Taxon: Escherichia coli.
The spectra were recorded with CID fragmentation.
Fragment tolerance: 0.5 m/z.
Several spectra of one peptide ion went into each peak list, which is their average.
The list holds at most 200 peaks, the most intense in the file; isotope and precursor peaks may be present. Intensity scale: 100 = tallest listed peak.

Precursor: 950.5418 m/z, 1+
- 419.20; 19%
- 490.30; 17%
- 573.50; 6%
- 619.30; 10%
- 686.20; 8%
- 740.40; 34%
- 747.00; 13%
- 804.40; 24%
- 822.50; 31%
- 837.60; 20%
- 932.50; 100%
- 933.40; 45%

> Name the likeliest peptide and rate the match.
  LPLHASGAGK [99%]

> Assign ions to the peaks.
  419.20 y5
  490.30 y6
  619.30 b6
  740.40 y8
  804.40 b9
  932.50 p-H2O

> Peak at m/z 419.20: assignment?
For m/z 419.20, the assignment is y5: the last 5 residues (SGAGK), charge 1+.

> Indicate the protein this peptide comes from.
HTH-type transcriptional repressor AllR (allR, P0ACN4), residues 149 to 158.